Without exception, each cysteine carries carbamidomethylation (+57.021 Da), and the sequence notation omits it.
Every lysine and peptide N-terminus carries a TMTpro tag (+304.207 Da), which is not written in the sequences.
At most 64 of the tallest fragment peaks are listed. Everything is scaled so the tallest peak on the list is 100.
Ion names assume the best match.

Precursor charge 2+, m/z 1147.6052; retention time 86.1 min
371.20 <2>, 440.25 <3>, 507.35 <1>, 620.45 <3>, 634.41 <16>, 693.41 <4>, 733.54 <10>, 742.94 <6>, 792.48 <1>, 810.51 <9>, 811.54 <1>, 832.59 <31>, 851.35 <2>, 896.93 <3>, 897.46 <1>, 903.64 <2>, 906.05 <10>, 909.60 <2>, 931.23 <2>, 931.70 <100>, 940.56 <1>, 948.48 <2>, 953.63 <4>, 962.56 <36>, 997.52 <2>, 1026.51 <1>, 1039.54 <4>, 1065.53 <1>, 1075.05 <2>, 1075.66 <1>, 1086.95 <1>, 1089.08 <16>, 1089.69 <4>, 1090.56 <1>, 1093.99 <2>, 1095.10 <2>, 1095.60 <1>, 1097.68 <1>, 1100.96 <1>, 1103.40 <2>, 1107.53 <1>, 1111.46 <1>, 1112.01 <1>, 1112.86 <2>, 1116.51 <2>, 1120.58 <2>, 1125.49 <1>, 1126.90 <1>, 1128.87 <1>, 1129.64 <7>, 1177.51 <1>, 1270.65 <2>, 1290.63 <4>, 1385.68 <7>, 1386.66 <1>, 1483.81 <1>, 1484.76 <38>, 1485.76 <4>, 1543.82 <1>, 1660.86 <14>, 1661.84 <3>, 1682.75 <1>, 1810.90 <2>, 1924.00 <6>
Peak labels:
* 371.20 = y(4)+
* 634.41 = b(3)+
* 693.41 = b(9)++
* 742.94 = b(10)++
* 810.51 = y(8)+
* 811.54 = y(8)+ iso1
* 896.93 = b(13)-H2O++
* 906.05 = b(13)++
* 909.60 = y(9)+
* 953.63 = b(14)-H2O++
* 962.56 = b(14)++
* 1039.54 = b(16)++
* 1089.08 = b(17)++
* 1129.64 = a(7)+
* 1385.68 = b(9)+
* 1386.66 = b(9)+ iso1
* 1484.76 = b(10)+
* 1485.76 = b(10)+ iso1
* 1660.86 = y(15)+
* 1661.84 = y(15)+ iso1
* 1810.90 = b(13)+
* 1924.00 = b(14)+
Leading candidate: TIDPHECLDVPTQLPGVV
Estimated probability: 99%
Other contenders: none close
Modified residues: only the fixed ones | Chemical formula: C95[13C]7H165N23[15N]2O32S | Calculated monoisotopic mass: 2293.1949 Da | Cleavages seen: 7 of 17 | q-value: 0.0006 | Peptide ends: one end was not made by the enzyme

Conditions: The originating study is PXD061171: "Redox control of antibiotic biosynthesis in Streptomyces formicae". This sample is of Streptomyces formicae origin. Recorded for this sample: material: whole-cell biomass; medium: SFM agar; time: 5 days growth. Enzyme used for proteolysis: trypsin. Fragmentation by CID; spectra measured on Orbitrap Eclipse. Fragments were measured at unit resolution, so match them within 0.5 m/z.